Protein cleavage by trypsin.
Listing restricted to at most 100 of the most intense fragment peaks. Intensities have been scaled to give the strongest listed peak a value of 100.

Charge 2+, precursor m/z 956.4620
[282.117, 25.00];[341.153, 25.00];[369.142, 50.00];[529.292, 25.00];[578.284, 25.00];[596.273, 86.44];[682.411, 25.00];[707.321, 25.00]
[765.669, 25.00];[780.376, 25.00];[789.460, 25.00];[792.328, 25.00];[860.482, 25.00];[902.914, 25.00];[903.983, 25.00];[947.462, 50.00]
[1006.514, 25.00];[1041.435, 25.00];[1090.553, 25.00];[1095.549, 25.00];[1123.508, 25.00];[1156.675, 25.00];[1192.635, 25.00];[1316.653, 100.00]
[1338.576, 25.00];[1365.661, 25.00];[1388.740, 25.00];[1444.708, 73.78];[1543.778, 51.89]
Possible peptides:
1) GHSSVGAPETEAFLQPER - 0.90
Modifications: none | Precursor mass error: -1.5 ppm | Intensity explained: 62% | Bonds covered: 8 of 17 | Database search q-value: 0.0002 | Observed mass: 1910.909 Da | Residues the ladder does not order: G1-S3, G6-A7, P8-E9, T10-E11, F13-L14, Q15-R18
Peaks accounted for: 282.117 -> b_3; 341.153 -> a_4; 369.142 -> b_4; 529.292 -> y_4; 578.284 -> b_7-H2O; 596.273 -> b_7; 860.482 -> y_7; 947.462 -> precursor-H2O^2+; 1090.553 -> y_9; 1123.508 -> b_12; 1316.653 -> y_11; 1365.661 -> b_14-H2O; 1444.708 -> y_13; 1543.778 -> y_14